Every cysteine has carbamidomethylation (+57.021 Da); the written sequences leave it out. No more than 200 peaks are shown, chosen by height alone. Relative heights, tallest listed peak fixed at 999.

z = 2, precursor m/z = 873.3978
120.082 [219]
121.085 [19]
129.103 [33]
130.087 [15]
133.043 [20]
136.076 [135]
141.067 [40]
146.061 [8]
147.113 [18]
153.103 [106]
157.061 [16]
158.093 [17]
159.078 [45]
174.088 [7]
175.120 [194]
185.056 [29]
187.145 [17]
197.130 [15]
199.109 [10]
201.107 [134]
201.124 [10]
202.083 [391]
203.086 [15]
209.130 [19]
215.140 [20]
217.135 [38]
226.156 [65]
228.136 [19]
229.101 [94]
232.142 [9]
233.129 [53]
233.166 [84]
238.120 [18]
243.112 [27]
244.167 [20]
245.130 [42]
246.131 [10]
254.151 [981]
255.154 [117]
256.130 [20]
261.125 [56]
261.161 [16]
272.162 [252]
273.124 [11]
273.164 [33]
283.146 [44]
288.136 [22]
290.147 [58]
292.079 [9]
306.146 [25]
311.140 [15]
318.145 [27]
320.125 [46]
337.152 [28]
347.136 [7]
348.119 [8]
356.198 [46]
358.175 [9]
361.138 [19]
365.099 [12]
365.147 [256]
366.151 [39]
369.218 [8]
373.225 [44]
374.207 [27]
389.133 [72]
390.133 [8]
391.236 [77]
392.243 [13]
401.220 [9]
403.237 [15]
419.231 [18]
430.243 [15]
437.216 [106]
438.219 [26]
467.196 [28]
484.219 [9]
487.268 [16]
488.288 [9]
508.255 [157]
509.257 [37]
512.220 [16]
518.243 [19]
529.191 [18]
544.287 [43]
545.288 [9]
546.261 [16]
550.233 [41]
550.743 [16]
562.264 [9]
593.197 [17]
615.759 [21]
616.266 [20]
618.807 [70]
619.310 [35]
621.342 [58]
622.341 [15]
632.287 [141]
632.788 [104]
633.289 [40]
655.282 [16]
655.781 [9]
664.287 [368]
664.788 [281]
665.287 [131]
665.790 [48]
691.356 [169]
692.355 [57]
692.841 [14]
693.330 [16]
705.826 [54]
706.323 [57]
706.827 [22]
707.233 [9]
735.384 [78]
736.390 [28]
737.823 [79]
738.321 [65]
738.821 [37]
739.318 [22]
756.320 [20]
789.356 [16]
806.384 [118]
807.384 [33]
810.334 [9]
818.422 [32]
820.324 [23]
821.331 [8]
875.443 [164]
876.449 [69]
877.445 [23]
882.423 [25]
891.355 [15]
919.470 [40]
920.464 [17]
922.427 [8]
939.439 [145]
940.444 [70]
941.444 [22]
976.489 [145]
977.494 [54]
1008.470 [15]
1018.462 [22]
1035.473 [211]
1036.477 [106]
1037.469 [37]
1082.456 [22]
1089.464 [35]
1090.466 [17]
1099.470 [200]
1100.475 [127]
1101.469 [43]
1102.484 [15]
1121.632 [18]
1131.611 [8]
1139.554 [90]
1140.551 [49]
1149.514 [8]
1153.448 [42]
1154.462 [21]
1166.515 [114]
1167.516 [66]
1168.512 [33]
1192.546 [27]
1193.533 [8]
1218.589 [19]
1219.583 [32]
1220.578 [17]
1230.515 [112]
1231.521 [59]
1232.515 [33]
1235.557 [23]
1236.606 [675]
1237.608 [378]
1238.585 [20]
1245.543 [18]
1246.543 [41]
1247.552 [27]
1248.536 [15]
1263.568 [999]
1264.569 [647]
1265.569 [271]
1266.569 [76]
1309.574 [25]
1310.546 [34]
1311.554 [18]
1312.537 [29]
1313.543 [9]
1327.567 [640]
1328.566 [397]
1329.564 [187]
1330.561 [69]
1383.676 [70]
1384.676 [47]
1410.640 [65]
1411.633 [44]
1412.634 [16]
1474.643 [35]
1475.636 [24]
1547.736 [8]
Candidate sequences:
* GTLFPMCGM(ox)NLAFDR (0.99)
Error: +4.3 ppm
Share of listed intensity explained: 68%
Backbone bonds with an ion: 13 of 14
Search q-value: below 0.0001
Precursor neutral mass: 1744.781 Da
Stretches of unproven order: G1-T2
Matched peaks: 175.120 y1 +R; 290.147 y2 +D; 437.216 y3 +F; 508.255 y4 +A; 621.342 y5 +L; 735.384 y6 +N; 882.423 y7 +M(ox); 939.439 y8 +G; 1099.470 y9 +C; 550.233 y9(2+); 1230.515 y10 +M; 615.759 y10(2+); 1327.567 y11 +P; 664.287 y11(2+); 1474.643 y12 +F; 737.823 y12(2+); 159.078 b2 +GT; 272.162 b3 +L; 419.231 b4 +F; 1309.574 b12; 158.093 y1-NH3; 273.124 y2-NH3; 818.422 y7-CH4SO; 875.443 y8-CH4SO; 1035.473 y9-CH4SO; 1082.456 y9-NH3; 518.243 y9-CH4SO(2+); 1166.515 y10-CH4SO; 1263.568 y11-CH4SO; 1310.546 y11-NH3; 632.287 y11-CH4SO(2+); 655.282 y11-H2O(2+); 1410.640 y12-CH4SO; 705.826 y12-CH4SO(2+); 141.067 b2-H2O; 254.151 b3-H2O; 401.220 b4-H2O; 789.356 b7-H2O; 244.167 a3; 391.236 a4; 187.145 int TL-CO; 197.130 int TL-H2O; 201.107 int PM-CO; 215.140 int TL; 217.135 int FP-CO; 228.136 int NL; 229.101 int PM; 233.166 int LF-CO; 245.130 int FP; 261.161 int LF; 292.079 int MC; 365.099 int CGM(ox); 389.133 int PMC; 707.233 int PMCGM(ox)N; 120.082 Imm-F; 133.043 Imm-C(cam); 121.085 Imm-F 13C; 246.131 int FP 13C; 255.154 b3-H2O 13C; 273.164 b3 13C; 390.133 int PMC 13C; 392.243 a4 13C; 438.219 y3 13C; 509.257 y4 13C; 616.266 y10(2+) 13C; 622.341 y5 13C; 632.788 y11-CH4SO(2+) 13C; 633.289 y11-CH4SO(2+) 13C2; 655.781 y11-H2O(2+) 13C; 664.788 y11(2+) 13C; 665.287 y11(2+) 13C2; 665.790 y11(2+) 13C3; 706.323 y12-CH4SO(2+) 13C; 706.827 y12-CH4SO(2+) 13C2; 736.390 y6 13C; 738.321 y12(2+) 13C; 738.821 y12(2+) 13C2; 739.318 y12(2+) 13C3; 876.449 y8-CH4SO 13C; 877.445 y8-CH4SO 13C2; 940.444 y8 13C; 941.444 y8 13C2; 1036.477 y9-CH4SO 13C; 1100.475 y9 13C; 1101.469 y9 13C2; 1167.516 y10-CH4SO 13C; 1168.512 y10-CH4SO 13C2; 1231.521 y10 13C; 1232.515 y10 13C2; 1264.569 y11-CH4SO 13C; 1265.569 y11-CH4SO 13C2; 1266.569 y11-CH4SO 13C3; 1311.554 y11-NH3 13C; 1328.566 y11 13C; 1329.564 y11 13C2; 1330.561 y11 13C3; 1411.633 y12-CH4SO 13C; 1412.634 y12-CH4SO 13C2; 1475.636 y12 13C

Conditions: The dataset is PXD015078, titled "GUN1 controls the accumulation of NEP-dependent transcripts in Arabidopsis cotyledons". This one is from Arabidopsis thaliana. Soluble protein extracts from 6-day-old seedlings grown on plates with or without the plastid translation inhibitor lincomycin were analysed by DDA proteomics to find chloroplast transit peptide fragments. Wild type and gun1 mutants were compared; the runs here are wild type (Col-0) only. Conditions of this sample: strain: Col-0; genotype: wild type; material: seedlings (cotyledons); treatment: lincomycin; time: 6 days after sowing; extract: soluble protein fraction. Enzymatic digestion was performed using trypsin. Note that the instrument was Q Exactive.